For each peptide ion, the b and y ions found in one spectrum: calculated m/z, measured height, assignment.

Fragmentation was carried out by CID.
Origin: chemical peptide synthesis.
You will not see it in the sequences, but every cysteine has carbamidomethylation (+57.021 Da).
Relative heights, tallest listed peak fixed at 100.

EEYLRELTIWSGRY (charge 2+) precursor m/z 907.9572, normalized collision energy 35
#1 (395.204, 3) "y3"
#2 (422.156, 2) "b3"
#3 (467.237, 2) "b7^2+"
#4 (482.236, 5) "y4"
#5 (517.761, 2) "b8^2+"
#6 (667.343, 2) "b10^2+"
#7 (668.315, 23) "y5"
#8 (691.341, 10) "b5"
#9 (697.383, 19) "y11^2+"
#10 (778.915, 100) "y12^2+"
#11 (781.399, 11) "y6"
#12 (817.420, 66) "b13^2+"
#13 (820.384, 10) "b6"
#14 (843.436, 68) "y13^2+"
#15 (882.447, 18) "y7"
#16 (933.468, 5) "b7"
#17 (995.531, 19) "y8"
#18 (1034.515, 6) "b8"
#19 (1124.573, 24) "y9"
#20 (1147.599, 21) "b9"
#21 (1333.679, 13) "b10"
#22 (1420.711, 5) "b11"
#23 (1477.732, 5) "b12"

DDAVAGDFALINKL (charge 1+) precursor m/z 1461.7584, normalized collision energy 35
#1 (472.204, 2) "b5"
#2 (487.324, 5) "y4"
#3 (529.225, 4) "b6"
#4 (600.408, 20) "y5"
#5 (644.252, 6) "b7"
#6 (671.445, 14) "y6"
#7 (791.321, 11) "b8"
#8 (818.513, 62) "y7"
#9 (862.358, 45) "b9"
#10 (933.540, 7) "y8"
#11 (975.442, 73) "b10"
#12 (990.562, 26) "y9"
#13 (1061.599, 32) "y10"
#14 (1088.526, 38) "b11"
#15 (1160.667, 10) "y11"
#16 (1202.569, 7) "b12"
#17 (1231.704, 100) "y12"
#18 (1330.664, 10) "b13"
#19 (1346.731, 60) "y13"

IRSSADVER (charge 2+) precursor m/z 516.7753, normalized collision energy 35
#1 (175.119, 14) "y1"
#2 (270.192, 5) "b2"
#3 (304.162, 2) "y2"
#4 (357.224, 2) "b3"
#5 (403.230, 85) "y3"
#6 (429.719, 1) "b8^2+"
#7 (444.257, 1) "b4"
#8 (460.233, 6) "y8^2+"
#9 (589.294, 2) "y5"
#10 (630.321, 100) "b6"
#11 (676.326, 6) "y6"
#12 (729.389, 10) "b7"
#13 (763.358, 31) "y7"
#14 (858.432, 31) "b8"

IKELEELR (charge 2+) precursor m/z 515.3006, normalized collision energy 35
#1 (175.119, 4) "y1"
#2 (242.186, 15) "b2"
#3 (242.660, 2) "b4^2+"
#4 (288.203, 22) "y2"
#5 (371.229, 14) "b3"
#6 (371.703, 2) "b6^2+"
#7 (417.246, 11) "y3"
#8 (458.759, 52) "y7^2+"
#9 (484.313, 7) "b4"
#10 (546.288, 13) "y4"
#11 (613.356, 5) "b5"
#12 (659.372, 27) "y5"
#13 (742.398, 11) "b6"
#14 (788.415, 100) "y6"
#15 (855.482, 2) "b7"
#16 (916.510, 2) "y7"

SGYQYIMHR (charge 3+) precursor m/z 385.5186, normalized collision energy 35
#1 (145.061, 11) "b2"
#2 (175.119, 3) "y1"
#3 (222.113, 3) "y3^2+"
#4 (278.655, 4) "y4^2+"
#5 (308.124, 8) "b3"
#6 (312.178, 7) "y2"
#7 (360.187, 17) "y5^2+"
#8 (424.216, 25) "y6^2+"
#9 (436.183, 4) "b4"
#10 (443.218, 24) "y3"
#11 (505.747, 100) "y7^2+"
#12 (534.258, 42) "y8^2+"
#13 (556.302, 3) "y4"
#14 (599.246, 11) "b5"
#15 (712.330, 3) "b6"
#16 (719.366, 6) "y5"

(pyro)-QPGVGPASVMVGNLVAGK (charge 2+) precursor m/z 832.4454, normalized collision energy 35
#1 (275.171, 24) "y3"
#2 (365.182, 15) "b4"
#3 (374.240, 13) "y4"
#4 (422.203, 29) "b5"
#5 (444.752, 2) "y9^2+"
#6 (487.324, 11) "y5"
#7 (519.256, 12) "b6"
#8 (537.802, 3) "y11^2+"
#9 (573.321, 10) "y12^2+"
#10 (590.293, 68) "b7"
#11 (601.367, 40) "y6"
#12 (621.847, 12) "y13^2+"
#13 (650.358, 31) "y14^2+"
#14 (658.388, 99) "y7"
#15 (677.325, 16) "b8"
#16 (699.892, 11) "y15^2+"
#17 (728.403, 47) "y16^2+"
#18 (757.457, 49) "y8"
#19 (776.394, 21) "b9"
#20 (888.497, 100) "y9"
#21 (907.434, 31) "b10"
#22 (987.566, 29) "y10"
#23 (1006.503, 58) "b11"
#24 (1063.524, 87) "b12"
#25 (1074.598, 60) "y11"
#26 (1145.635, 3) "y12"
#27 (1177.567, 5) "b13"
#28 (1242.688, 22) "y13"
#29 (1290.651, 24) "b14"
#30 (1299.709, 24) "y14"
#31 (1389.719, 38) "b15"
#32 (1455.799, 1) "y16"
#33 (1460.757, 20) "b16"
#34 (1517.778, 6) "b17"

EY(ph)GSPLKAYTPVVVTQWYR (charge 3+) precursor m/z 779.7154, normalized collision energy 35
#1 (262.634, 1) "y3^2+"
#2 (326.664, 2) "y4^2+"
#3 (338.182, 14) "y2"
#4 (373.080, 5) "b2"
#5 (377.188, 3) "y5^2+"
#6 (426.722, 2) "y6^2+"
#7 (430.101, 2) "b3"
#8 (463.705, 2) "b8^2+"
#9 (476.256, 8) "y7^2+"
#10 (517.133, 6) "b4"
#11 (524.262, 26) "y3"
#12 (525.790, 10) "y8^2+"
#13 (545.236, 3) "b9^2+"
#14 (574.317, 71) "y9^2+"
#15 (595.760, 8) "b10^2+"
#16 (614.186, 13) "b5"
#17 (624.840, 12) "y10^2+"
#18 (644.286, 13) "b11^2+"
#19 (652.320, 32) "y4"
#20 (693.821, 30) "b12^2+"
#21 (706.372, 9) "y11^2+"
#22 (727.270, 14) "b6"
#23 (741.891, 16) "y12^2+"
#24 (743.355, 54) "b13^2+"
#25 (753.368, 100) "y5"
#26 (792.889, 3) "b14^2+"
#27 (805.938, 8) "y13^2+"
#28 (843.413, 13) "b15^2+"
#29 (852.436, 53) "y6"
#30 (855.365, 9) "b7"
#31 (862.480, 3) "y14^2+"
#32 (907.442, 15) "b16^2+"
#33 (911.007, 10) "y15^2+"
#34 (926.402, 9) "b8"
#35 (951.505, 41) "y7"
#36 (954.523, 10) "y16^2+"
#37 (983.033, 11) "y17^2+"
#38 (1000.482, 20) "b17^2+"
#39 (1050.573, 8) "y8"
#40 (1082.014, 13) "b18^2+"
#41 (1089.465, 7) "b9"
#42 (1104.548, 8) "y18^2+"
#43 (1147.626, 19) "y9"
#44 (1190.513, 14) "b10"
#45 (1248.674, 4) "y10"
#46 (1386.634, 3) "b12"
#47 (1411.737, 2) "y11"
#48 (1485.703, 2) "b13"
#49 (1584.771, 1) "b14"

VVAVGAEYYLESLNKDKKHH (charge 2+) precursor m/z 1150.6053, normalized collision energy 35
#1 (421.231, 6) "y3"
#2 (549.326, 22) "y4"
#3 (626.351, 6) "b7"
#4 (664.353, 9) "y5"
#5 (789.414, 6) "b8"
#6 (792.448, 6) "y6"
#7 (902.455, 6) "y14^2+"
#8 (906.490, 16) "y7"
#9 (937.973, 3) "y15^2+"
#10 (940.494, 3) "b17^2+"
#11 (952.477, 9) "b9"
#12 (966.484, 28) "y16^2+"
#13 (1004.541, 47) "b18^2+"
#14 (1016.018, 19) "y17^2+"
#15 (1019.574, 9) "y8"
#16 (1051.537, 38) "y18^2+"
#17 (1065.562, 100) "b10"
#18 (1073.071, 25) "b19^2+"
#19 (1101.071, 3) "y19^2+"
#20 (1106.607, 34) "y9"
#21 (1194.604, 9) "b11"
#22 (1235.649, 22) "y10"
#23 (1348.733, 22) "y11"
#24 (1511.797, 22) "y12"
#25 (1674.860, 16) "y13"
#26 (1751.885, 34) "b16"
#27 (1803.902, 3) "y14"
#28 (1879.980, 16) "b17"
#29 (1931.961, 6) "y16"

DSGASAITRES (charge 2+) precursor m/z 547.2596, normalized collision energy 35
#1 (203.066, 3) "b2"
#2 (235.092, 9) "y2"
#3 (260.088, 7) "b3"
#4 (303.166, 5) "y5^2+"
#5 (331.125, 20) "b4"
#6 (382.201, 4) "y7^2+"
#7 (391.194, 25) "y3"
#8 (418.157, 13) "b5"
#9 (430.217, 21) "b9^2+"
#10 (446.230, 5) "y9^2+"
#11 (489.194, 26) "b6"
#12 (492.241, 61) "y4"
#13 (494.738, 100) "b10^2+"
#14 (602.278, 29) "b7"
#15 (605.325, 48) "y5"
#16 (676.362, 29) "y6"
#17 (703.326, 15) "b8"
#18 (763.394, 96) "y7"
#19 (834.432, 3) "y8"
#20 (859.427, 49) "b9"
#21 (891.453, 9) "y9"
#22 (988.469, 6) "b10"